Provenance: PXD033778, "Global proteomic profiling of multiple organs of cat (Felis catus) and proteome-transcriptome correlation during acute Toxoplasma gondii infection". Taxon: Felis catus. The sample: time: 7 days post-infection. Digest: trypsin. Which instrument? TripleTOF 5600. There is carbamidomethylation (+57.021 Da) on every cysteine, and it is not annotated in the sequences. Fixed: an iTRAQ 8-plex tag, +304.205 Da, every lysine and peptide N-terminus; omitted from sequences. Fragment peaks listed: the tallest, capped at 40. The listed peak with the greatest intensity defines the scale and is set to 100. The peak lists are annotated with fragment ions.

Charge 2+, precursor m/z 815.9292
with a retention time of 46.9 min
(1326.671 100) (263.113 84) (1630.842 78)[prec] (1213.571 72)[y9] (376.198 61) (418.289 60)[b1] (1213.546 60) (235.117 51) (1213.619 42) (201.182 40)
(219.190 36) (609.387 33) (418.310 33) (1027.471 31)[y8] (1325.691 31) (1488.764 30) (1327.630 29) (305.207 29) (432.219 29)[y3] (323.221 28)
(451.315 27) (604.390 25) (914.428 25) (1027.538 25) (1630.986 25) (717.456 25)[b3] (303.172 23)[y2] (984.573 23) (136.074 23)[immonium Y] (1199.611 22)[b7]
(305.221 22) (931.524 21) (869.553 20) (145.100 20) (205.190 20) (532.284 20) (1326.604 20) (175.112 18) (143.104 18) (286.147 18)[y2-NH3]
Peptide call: LWLFGYDEQR (firm, 99%)
Mods: only the fixed ones
Calculated mass: 1629.8458 Da
Share of listed intensity explained: 27%
Backbone bonds with an ion: 5 of 9
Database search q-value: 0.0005
Organism: Felis catus
Measured neutral mass: 1629.844 Da